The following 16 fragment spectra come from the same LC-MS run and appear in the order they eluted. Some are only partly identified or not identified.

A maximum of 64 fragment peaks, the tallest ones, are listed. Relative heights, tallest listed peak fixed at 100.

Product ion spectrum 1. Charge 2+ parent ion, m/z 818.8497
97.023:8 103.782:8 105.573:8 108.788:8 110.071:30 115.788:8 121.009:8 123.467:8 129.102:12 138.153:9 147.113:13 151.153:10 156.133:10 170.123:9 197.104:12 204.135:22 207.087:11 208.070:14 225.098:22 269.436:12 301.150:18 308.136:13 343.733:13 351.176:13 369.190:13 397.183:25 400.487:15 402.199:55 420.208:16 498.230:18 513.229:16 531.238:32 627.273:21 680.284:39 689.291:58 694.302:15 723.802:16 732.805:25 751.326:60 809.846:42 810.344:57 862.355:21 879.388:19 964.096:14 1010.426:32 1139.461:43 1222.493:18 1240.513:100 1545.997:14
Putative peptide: ATSHTEMQGYETD[-18.0106]GK
How sure: 0.80
Lower-ranked matches: ATSHTEMQGYE[-18.0106]TDGK [0.05]; none of these [0.15]
Peak annotations (top candidate):
- 147.11: y1 +K
- 204.14: y2 +G
- 301.15: y3 +D[-18.0106]
- 402.20: y4 +T
- 531.24: y5 +E
- 694.30: y6 +Y
- 751.33: y7 +G
- 879.39: y8 +Q
- 1010.43: y9 +M
- 1139.46: y10 +E
- 1240.51: y11 +T
- 689.29: y12 2+ +H
- 732.81: y13 2+ +S
- 397.18: b4
- 498.23: b5 +T
- 627.27: b6 +E
- 129.10: y1-H2O
- 513.23: y5-H2O
- 862.36: y8-NH3
- 1222.49: y11-H2O
- 680.28: y12-H2O 2+
- 723.80: y13-H2O 2+
- 369.19: a4
- 809.85: precursor-H2O 2+
- 810.34: precursor-NH3 2+
- 197.10: int(SH-CO)
- 207.09: int(SH-H2O)
- 225.10: int(SH)
- 110.07: immonium H

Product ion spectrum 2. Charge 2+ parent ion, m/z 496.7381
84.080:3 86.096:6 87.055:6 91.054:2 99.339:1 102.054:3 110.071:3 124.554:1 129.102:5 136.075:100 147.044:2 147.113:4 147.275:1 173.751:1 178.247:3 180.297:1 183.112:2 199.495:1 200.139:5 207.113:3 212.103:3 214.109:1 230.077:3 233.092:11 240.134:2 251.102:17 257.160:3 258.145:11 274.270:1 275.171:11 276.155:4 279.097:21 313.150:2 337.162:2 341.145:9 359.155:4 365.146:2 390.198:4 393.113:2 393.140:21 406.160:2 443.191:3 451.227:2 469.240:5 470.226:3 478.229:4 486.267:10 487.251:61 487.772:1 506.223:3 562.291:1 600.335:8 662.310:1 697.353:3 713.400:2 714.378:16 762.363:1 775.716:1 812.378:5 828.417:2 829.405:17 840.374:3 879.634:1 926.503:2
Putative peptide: YDNLPN[+0.9840]QK
How sure: 0.95
Lower-ranked matches: nothing close
Modified residues: deamidation on N6 | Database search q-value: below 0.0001
Peak annotations:
- 147.11: y1 +K
- 275.17: y2 +Q
- 390.20: y3 +N[+0.9840]
- 487.25: y4 +P
- 600.34: y5 +L
- 714.38: y6 +N
- 829.41: y7 +D
- 279.10: b2 +YD
- 393.14: b3 +N
- 506.22: b4 +L
- 129.10: y1-H2O
- 257.16: y2-H2O
- 258.15: y2-NH3
- 469.24: y4-H2O
- 470.23: y4-NH3
- 697.35: y6-NH3
- 812.38: y7-NH3
- 251.10: a2
- 365.15: a3
- 478.23: a4
- 230.08: int(DN)
- 341.15: int(PN[+0.9840]Q)
- 84.08: immonium K-NH3
- 86.10: immonium L/I
- 87.06: immonium N
- 136.08: immonium Y

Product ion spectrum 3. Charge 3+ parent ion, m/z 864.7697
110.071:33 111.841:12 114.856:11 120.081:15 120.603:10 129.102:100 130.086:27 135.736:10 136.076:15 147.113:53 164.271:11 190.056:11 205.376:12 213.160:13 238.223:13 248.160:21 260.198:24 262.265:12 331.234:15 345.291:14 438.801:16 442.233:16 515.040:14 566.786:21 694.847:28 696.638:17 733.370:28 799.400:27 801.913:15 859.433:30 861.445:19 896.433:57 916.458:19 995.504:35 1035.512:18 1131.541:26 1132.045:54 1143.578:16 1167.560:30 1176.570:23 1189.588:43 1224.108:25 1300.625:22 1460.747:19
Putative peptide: KLTM[+31.9898]QQVETIAQGHVYTGEDALK
How sure: 0.85
Lower-ranked matches: none of these [0.15]
Modified residues: dioxidation on M4 | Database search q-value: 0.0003
Peak annotations:
- 147.11: y1 +K
- 260.20: y2 +L
- 331.23: y3 +A
- 733.37: y7
- 896.43: y8 +Y
- 995.50: y9 +V
- 566.79: y10 2+ +H
- 1189.59: y11 +G
- 694.85: y13 2+ +AQ
- 801.91: y15 2+ +TI
- 861.45: b7
- 1460.75: b13
- 799.40: b14 2+ +H
- 1131.54: b20 2+
- 129.10: y1-H2O
- 130.09: y1-NH3
- 1300.63: y12-NH3
- 1035.51: y19-NH3 2+
- 1167.56: y21-NH3 2+
- 1224.11: y22-NH3 2+
- 110.07: immonium H
- 136.08: immonium Y
- 1132.05: b20 2+ isotope

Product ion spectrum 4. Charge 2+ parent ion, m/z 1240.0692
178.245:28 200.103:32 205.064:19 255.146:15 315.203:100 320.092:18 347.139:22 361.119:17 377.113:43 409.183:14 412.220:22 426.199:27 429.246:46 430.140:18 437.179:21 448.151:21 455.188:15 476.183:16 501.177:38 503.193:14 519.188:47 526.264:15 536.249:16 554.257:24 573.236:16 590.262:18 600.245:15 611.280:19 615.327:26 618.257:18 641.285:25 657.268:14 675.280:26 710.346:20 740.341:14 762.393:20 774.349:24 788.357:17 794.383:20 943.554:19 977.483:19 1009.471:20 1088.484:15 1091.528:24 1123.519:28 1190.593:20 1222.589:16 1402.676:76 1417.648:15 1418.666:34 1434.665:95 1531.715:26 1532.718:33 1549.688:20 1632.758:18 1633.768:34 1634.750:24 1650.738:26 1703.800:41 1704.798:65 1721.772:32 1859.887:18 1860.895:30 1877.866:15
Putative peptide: no confident match

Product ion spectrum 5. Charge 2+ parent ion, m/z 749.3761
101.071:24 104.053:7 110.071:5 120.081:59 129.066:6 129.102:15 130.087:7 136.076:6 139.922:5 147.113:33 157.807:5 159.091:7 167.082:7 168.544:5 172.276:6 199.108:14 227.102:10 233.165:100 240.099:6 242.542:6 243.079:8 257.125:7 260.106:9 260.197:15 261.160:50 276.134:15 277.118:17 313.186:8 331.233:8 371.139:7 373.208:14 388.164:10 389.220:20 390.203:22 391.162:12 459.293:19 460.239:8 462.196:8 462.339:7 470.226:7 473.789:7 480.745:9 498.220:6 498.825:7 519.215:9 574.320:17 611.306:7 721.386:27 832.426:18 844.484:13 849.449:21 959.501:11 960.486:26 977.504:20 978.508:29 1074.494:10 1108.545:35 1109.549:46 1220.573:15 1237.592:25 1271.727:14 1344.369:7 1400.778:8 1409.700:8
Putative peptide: LFQ[+0.9840]MQQFDQALK
How sure: 0.98
Lower-ranked matches: nothing close
Modified residues: deamidation on Q3
Peak annotations:
- 147.11: y1 +K
- 260.20: y2 +L
- 331.23: y3 +A
- 459.29: y4 +Q
- 574.32: y5 +D
- 721.39: y6 +F
- 849.45: y7 +Q
- 977.50: y8 +Q
- 1108.55: y9 +M
- 1237.59: y10 +Q[+0.9840]
- 261.16: b2 +LF
- 390.20: b3 +Q[+0.9840]
- 129.10: y1-H2O
- 130.09: y1-NH3
- 832.43: y7-NH3
- 959.50: y8-H2O
- 960.49: y8-NH3
- 480.75: y8-NH3 2+
- 1220.57: y10-NH3
- 233.17: a2
- 257.13: int(QQ)
- 260.11: int(MQ)
- 276.13: int(QF)
- 277.12: int(FQ[+0.9840])
- 313.19: int(QAL)
- 388.16: int(MQQ)
- 391.16: int(QFD)
- 462.20: int(FDQA)
- 101.07: immonium Q
- 104.05: immonium M
- 120.08: immonium F
- 1109.55: y9 isotope

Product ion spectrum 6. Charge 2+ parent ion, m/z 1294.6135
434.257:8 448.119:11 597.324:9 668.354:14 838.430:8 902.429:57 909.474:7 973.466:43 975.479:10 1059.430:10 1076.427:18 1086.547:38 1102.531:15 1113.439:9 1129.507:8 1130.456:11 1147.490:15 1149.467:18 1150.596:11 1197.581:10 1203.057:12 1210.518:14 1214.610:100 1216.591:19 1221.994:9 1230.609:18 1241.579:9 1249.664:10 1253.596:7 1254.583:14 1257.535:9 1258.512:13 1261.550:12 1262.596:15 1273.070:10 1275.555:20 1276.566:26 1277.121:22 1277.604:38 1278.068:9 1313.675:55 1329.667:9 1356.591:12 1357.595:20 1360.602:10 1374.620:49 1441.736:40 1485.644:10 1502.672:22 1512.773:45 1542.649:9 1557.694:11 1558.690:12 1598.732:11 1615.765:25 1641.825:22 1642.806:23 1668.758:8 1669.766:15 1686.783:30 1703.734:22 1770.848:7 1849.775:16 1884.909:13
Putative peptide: unknown

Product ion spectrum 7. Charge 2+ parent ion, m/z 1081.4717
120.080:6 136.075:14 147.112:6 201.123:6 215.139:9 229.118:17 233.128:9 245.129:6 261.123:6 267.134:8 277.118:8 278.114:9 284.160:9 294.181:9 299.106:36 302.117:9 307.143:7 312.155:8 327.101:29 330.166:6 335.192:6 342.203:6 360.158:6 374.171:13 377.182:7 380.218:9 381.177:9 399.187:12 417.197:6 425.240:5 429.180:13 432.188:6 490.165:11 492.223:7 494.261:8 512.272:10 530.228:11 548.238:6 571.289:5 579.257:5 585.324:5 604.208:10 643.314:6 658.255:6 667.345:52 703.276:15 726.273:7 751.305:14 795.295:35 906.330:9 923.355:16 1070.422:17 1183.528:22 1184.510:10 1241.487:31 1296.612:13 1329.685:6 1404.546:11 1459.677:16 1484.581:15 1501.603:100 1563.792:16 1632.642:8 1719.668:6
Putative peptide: M[+31.9898]YYNVYIGDNTEPFEFK
How sure: 0.85
Lower-ranked matches: none of these [0.15]
Modified residues: dioxidation on M1 | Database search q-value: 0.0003
Peak annotations:
- 147.11: y1 +K
- 294.18: y2 +F
- 667.35: y5 +PFE
- 1183.53: y10
- 1296.61: y11 +I
- 1459.68: y12 +Y
- 327.10: b2 +M[+31.9898]Y
- 490.17: b3 +Y
- 604.21: b4 +N
- 703.28: b5 +V
- 299.11: a2
- 374.17: int(EPF)
- 377.18: int(YNV)
- 120.08: immonium F
- 136.08: immonium Y

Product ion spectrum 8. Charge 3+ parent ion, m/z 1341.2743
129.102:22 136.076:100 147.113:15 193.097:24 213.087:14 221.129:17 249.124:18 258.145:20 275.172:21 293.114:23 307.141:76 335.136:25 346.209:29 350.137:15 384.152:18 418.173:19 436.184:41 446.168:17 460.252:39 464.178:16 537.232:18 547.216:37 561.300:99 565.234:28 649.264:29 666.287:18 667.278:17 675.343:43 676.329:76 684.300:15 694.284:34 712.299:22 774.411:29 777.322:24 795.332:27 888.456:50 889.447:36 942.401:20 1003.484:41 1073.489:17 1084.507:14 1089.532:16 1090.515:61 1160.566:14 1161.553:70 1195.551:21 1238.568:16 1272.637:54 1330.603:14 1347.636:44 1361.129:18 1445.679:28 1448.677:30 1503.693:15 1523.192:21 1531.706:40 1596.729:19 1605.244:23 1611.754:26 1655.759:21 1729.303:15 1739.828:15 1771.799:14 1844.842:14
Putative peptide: GGGYETFTFGDGLMLSHYAYDKYTWASN[+0.9840]NVNTNAQK
How sure: 0.60
Lower-ranked matches: GGGYETFTFGDGLMLSHYAYDKYTWASNN[+0.9840]VNTNAQK [0.30]
Peak annotations (top candidate):
- 147.11: y1 +K
- 275.17: y2 +Q
- 346.21: y3 +A
- 460.25: y4 +N
- 561.30: y5 +T
- 675.34: y6 +N
- 774.41: y7 +V
- 888.46: y8 +N
- 1003.48: y9 +N[+0.9840]
- 1090.52: y10 +S
- 1161.55: y11 +A
- 1347.64: y12 +W
- 1448.68: y13 +T
- 1611.75: y14 +Y
- 1739.83: y15 +K
- 1238.57: y21 2+
- 1445.68: y25 2+
- 1531.71: y27 2+ +GD
- 1605.24: y28 2+ +F
- 1655.76: y29 2+ +T
- 1729.30: y30 2+ +F
- 335.14: b4
- 464.18: b5 +E
- 565.23: b6 +T
- 712.30: b7 +F
- 129.10: y1-H2O
- 258.15: y2-NH3
- 1073.49: y10-NH3
- 1330.60: y12-NH3
- 1523.19: y27-NH3 2+
- 1596.73: y28-NH3 2+
- 446.17: b5-H2O
- 547.22: b6-H2O
- 694.28: b7-H2O
- 795.33: b8-H2O
- 942.40: b9-H2O
- 307.14: a4
- 436.18: a5
- 537.23: a6
- 684.30: a7
- 221.13: int(TF-CO)
- 249.12: int(TF)
- 293.11: int(YE)
- 350.14: int(GYE)
- 136.08: immonium Y

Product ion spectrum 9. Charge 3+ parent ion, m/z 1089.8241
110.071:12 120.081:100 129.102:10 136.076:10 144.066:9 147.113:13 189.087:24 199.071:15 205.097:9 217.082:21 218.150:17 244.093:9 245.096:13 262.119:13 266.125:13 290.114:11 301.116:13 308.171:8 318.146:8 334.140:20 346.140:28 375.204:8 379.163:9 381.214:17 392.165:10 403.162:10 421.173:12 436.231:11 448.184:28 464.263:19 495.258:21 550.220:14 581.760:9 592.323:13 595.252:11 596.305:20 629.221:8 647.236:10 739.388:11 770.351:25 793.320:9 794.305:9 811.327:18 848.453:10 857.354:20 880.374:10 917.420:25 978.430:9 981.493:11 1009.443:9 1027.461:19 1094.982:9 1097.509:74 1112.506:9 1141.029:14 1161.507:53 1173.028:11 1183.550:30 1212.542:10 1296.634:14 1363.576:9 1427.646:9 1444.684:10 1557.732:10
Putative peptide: DTFGENFIGVGIHQFNQSDPM[+15.9949]FC[+71.0371]TNYAK
How sure: 0.85
Lower-ranked matches: none of these [0.15]
Modified residues: oxidation on M21 and propionamide on C23 | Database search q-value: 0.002
Peak annotations:
- 147.11: y1 +K
- 218.15: y2 +A
- 381.21: y3 +Y
- 495.26: y4 +N
- 596.31: y5 +T
- 770.35: y6 +C[+71.0371]
- 917.42: y7 +F
- 1161.51: y9 +PM[+15.9949]
- 1363.58: y11 +SD
- 217.08: b2 +DT
- 421.17: b4 +FG
- 550.22: b5 +E
- 811.33: b7 +NF
- 129.10: y1-H2O
- 1097.51: y9-CH4SO
- 1212.54: y10-CH4SO
- 199.07: b2-H2O
- 346.14: b3-H2O
- 403.16: b4-H2O
- 647.24: b6-NH3
- 793.32: b7-H2O
- 794.31: b7-NH3
- 189.09: a2
- 205.10: int(FG)
- 244.09: int(EN)
- 245.10: int(PM[+15.9949])
- 262.12: int(NF)
- 266.13: int(HQ)
- 301.12: int(GEN)
- 308.17: int(GIH)
- 334.14: int(FGE)
- 375.20: int(NFI)
- 379.16: int(TNY)
- 392.17: int(PM[+15.9949]F)
- 436.23: int(GIHQ)
- 448.18: int(FGEN)
- 110.07: immonium H
- 120.08: immonium F
- 136.08: immonium Y

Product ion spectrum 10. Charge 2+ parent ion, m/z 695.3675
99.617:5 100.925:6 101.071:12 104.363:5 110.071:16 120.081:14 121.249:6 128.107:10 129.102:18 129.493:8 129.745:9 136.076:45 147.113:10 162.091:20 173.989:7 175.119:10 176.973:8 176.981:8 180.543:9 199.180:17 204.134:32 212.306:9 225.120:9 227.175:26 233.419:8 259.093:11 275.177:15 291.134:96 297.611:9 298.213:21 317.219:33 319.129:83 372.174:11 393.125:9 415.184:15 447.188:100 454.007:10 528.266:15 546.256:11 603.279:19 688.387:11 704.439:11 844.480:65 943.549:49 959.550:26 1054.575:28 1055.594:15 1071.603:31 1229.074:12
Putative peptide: [+26.0157]-YEQVGVEEILGK
How sure: 0.85
Lower-ranked matches: none of these [0.15]
Modified residues: an acetaldehyde adduct on the N-terminus | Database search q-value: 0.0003
Peak annotations:
- 147.11: y1 +K
- 204.13: y2 +G
- 317.22: y3 +L
- 688.39: y6 +EEI
- 844.48: y8 +GV
- 943.55: y9 +V
- 1071.60: y10 +Q
- 319.13: b2 +[+26.0157]-YE
- 447.19: b3 +Q
- 546.26: b4 +V
- 603.28: b5 +G
- 129.10: y1-H2O
- 1054.58: y10-NH3
- 162.09: a1
- 291.13: a2
- 199.18: int(IL-CO)
- 227.18: int(IL)
- 259.09: int(EE)
- 372.17: int(EEI)
- 415.18: int(GVEE)
- 101.07: immonium Q
- 136.08: immonium Y

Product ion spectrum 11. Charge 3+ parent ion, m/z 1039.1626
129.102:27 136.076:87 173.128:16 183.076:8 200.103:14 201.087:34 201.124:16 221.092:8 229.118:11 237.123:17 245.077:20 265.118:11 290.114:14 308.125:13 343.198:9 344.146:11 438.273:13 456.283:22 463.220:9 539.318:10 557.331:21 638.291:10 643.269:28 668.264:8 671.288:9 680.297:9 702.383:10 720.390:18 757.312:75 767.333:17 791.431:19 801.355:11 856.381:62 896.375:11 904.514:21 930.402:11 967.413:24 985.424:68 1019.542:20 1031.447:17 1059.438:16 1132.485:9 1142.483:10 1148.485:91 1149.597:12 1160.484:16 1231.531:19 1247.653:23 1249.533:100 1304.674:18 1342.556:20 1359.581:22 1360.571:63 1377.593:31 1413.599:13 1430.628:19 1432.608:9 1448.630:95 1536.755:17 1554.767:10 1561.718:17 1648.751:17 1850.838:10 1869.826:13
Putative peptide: VDKLTYALDEVGYSIAQTYEVNH[+57.0215]TEEA
How sure: 0.70
Lower-ranked matches: none of these [0.30]
Peak annotations:
- 643.27: y5
- 757.31: y6 +N
- 856.38: y7 +V
- 985.42: y8 +E
- 1148.49: y9 +Y
- 1249.53: y10 +T
- 1377.59: y11 +Q
- 1448.63: y12 +A
- 1561.72: y13 +I
- 1648.75: y14 +S
- 343.20: b3 +VDK
- 456.28: b4 +L
- 557.33: b5 +T
- 720.39: b6 +Y
- 791.43: b7 +A
- 904.51: b8 +L
- 1019.54: b9 +D
- 1247.65: b11 +EV
- 1304.67: b12 +G
- 1554.77: b14 +YS
- 201.09: y2-H2O
- 967.41: y8-H2O
- 1231.53: y10-H2O
- 1359.58: y11-H2O
- 1360.57: y11-NH3
- 680.30: y11-H2O 2+
- 1430.63: y12-H2O
- 438.27: b4-H2O
- 539.32: b5-H2O
- 702.38: b6-H2O
- 1536.76: b14-H2O
- 173.13: int(SI-CO)
- 200.10: int(AQ)
- 201.12: int(SI)
- 221.09: int(GY)
- 229.12: int(LD)
- 237.12: int(TY-CO)
- 245.08: int(DE)
- 265.12: int(TY)
- 290.11: int(GYS-H2O)
- 308.13: int(GYS)
- 344.15: int(DEV)
- 463.22: int(YALD)
- 136.08: immonium Y

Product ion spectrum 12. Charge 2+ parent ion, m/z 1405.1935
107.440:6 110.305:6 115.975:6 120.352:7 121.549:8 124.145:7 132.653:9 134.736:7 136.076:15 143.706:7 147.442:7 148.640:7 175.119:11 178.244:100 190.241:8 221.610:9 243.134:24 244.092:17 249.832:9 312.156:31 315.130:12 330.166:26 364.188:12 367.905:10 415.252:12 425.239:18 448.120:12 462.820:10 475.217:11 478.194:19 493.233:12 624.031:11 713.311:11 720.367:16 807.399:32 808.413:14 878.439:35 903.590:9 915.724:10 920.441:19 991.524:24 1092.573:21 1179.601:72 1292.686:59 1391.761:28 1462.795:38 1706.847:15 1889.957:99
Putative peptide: LESIYAQDPSNEAVLSTLASTYN[-17.0265]ALR
How sure: 0.70
Lower-ranked matches: none of these [0.30]
Peak annotations:
- 175.12: y1 +R
- 720.37: y6
- 807.40: y7 +S
- 878.44: y8 +A
- 991.52: y9 +L
- 1092.57: y10 +T
- 1179.60: y11 +S
- 1292.69: y12 +L
- 1391.76: y13 +V
- 1462.80: y14 +A
- 1889.96: y18
- 243.13: b2 +LE
- 330.17: b3 +S
- 920.44: b8
- 312.16: b3-H2O
- 425.24: b4-H2O
- 244.09: int(QD)
- 315.13: int(AQD)
- 364.19: int(SIY)
- 478.19: int(YAQD)
- 493.23: int(ESIY)
- 136.08: immonium Y

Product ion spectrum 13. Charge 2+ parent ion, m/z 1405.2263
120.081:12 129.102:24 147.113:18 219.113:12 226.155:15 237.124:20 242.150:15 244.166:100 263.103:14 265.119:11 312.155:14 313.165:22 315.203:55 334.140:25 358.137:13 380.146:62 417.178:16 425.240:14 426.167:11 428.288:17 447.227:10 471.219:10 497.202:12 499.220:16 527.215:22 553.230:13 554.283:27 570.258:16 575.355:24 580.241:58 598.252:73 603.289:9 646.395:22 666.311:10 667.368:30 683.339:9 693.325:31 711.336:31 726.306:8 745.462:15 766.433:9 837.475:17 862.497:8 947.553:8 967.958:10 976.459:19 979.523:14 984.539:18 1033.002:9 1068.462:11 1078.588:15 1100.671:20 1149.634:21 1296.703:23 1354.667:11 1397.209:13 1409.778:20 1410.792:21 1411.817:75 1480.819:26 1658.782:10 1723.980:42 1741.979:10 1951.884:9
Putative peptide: TYDFAIQNDW[+15.9949]KPVDLEIVAFIAPK
How sure: 0.75
Lower-ranked matches: none of these [0.25]
Peak annotations:
- 147.11: y1 +K
- 244.17: y2 +P
- 315.20: y3 +A
- 428.29: y4 +I
- 575.36: y5 +F
- 646.40: y6 +A
- 745.46: y7 +V
- 1100.67: y10 +LEI
- 1411.82: y13 +PVD
- 1741.98: y15 +W[+15.9949]K
- 265.12: b2 +TY
- 380.15: b3 +D
- 527.22: b4 +F
- 598.25: b5 +A
- 711.34: b6 +I
- 1068.46: b9 +QND
- 976.46: b16 2+
- 1033.00: b17 2+ +I
- 129.10: y1-H2O
- 226.16: y2-H2O
- 1723.98: y15-H2O
- 862.50: y15-H2O 2+
- 580.24: b5-H2O
- 693.33: b6-H2O
- 237.12: a2
- 499.22: a4
- 570.26: a5
- 683.34: a6
- 219.11: int(FA)
- 242.15: int(IQ)
- 263.10: int(DF)
- 312.16: int(PVD)
- 334.14: int(DFA)
- 358.14: int(QND)
- 425.24: int(PVDL)
- 426.17: int(YDF)
- 447.23: int(DFAI)
- 471.22: int(IQND)
- 497.20: int(YDFA)
- 554.28: int(PVDLE)
- 667.37: int(PVDLEI)
- 120.08: immonium F

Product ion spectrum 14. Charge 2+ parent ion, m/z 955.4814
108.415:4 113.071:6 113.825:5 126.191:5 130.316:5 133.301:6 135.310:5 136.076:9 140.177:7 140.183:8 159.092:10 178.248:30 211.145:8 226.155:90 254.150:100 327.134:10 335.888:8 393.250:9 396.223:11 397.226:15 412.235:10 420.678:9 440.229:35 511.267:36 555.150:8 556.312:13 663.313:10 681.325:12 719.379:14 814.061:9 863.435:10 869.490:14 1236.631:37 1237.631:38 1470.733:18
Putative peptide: [+26.0157]-NLWAYPLYGSYYFVK
How sure: 0.85
Lower-ranked matches: none of these [0.15]
Modified residues: an acetaldehyde adduct on the N-terminus | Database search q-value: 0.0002
Peak annotations:
- 393.25: y3 +FVK
- 556.31: y4 +Y
- 719.38: y5 +Y
- 863.44: y7 +GS
- 1236.63: y10 +PLY
- 1470.73: y12 +AY
- 254.15: b2 +[+26.0157]-NL
- 440.23: b3 +W
- 511.27: b4 +A
- 113.07: a1
- 226.16: a2
- 412.24: a3
- 211.15: int(PL)
- 327.13: int(YY)
- 681.33: int(PLYGSY)
- 136.08: immonium Y
- 159.09: immonium W
- 1237.63: y10 isotope

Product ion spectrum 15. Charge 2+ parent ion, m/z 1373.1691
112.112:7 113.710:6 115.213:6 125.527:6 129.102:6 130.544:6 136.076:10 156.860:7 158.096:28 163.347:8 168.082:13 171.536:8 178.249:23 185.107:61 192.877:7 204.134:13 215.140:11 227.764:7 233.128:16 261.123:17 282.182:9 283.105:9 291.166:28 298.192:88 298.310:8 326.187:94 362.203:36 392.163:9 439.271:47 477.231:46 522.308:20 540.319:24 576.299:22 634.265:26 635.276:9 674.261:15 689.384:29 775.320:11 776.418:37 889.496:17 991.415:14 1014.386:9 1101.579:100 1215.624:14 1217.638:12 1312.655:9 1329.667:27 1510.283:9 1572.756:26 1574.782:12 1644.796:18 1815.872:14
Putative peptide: [+26.0157]-WLLTPYMGNAGWNNPDISLVDASGK
How sure: 0.90
Lower-ranked matches: nothing close
Modified residues: an acetaldehyde adduct on the N-terminus | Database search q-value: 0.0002
Peak annotations:
- 204.13: y2 +GK
- 291.17: y3 +S
- 362.20: y4 +A
- 477.23: y5 +D
- 576.30: y6 +V
- 689.38: y7 +L
- 776.42: y8 +S
- 889.50: y9 +I
- 1101.58: y11 +PD
- 1215.62: y12 +N
- 1329.67: y13 +N
- 1572.76: y15 +GW
- 326.19: b2 +[+26.0157]-WL
- 439.27: b3 +L
- 540.32: b4 +T
- 129.10: y1-H2O
- 522.31: b4-H2O
- 185.11: a1
- 298.19: a2
- 215.14: int(LT)
- 233.13: int(PY-CO)
- 261.12: int(PY)
- 392.16: int(PYM)
- 634.27: int(PYMGNA)
- 136.08: immonium Y

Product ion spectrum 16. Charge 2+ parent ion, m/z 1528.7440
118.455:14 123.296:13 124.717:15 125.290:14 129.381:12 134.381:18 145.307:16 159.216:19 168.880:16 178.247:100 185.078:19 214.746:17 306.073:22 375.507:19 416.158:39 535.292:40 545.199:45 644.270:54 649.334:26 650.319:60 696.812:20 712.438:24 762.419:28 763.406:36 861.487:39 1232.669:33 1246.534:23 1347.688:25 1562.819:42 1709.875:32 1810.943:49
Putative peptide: unidentified

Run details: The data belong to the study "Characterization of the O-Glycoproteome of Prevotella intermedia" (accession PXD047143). The sample was prepared from Prevotella intermedia ATCC 25611 = DSM 20706. Sample details: strain: ATCC 25611. The digest was prepared with trypsin. The instrument was Orbitrap Fusion Lumos.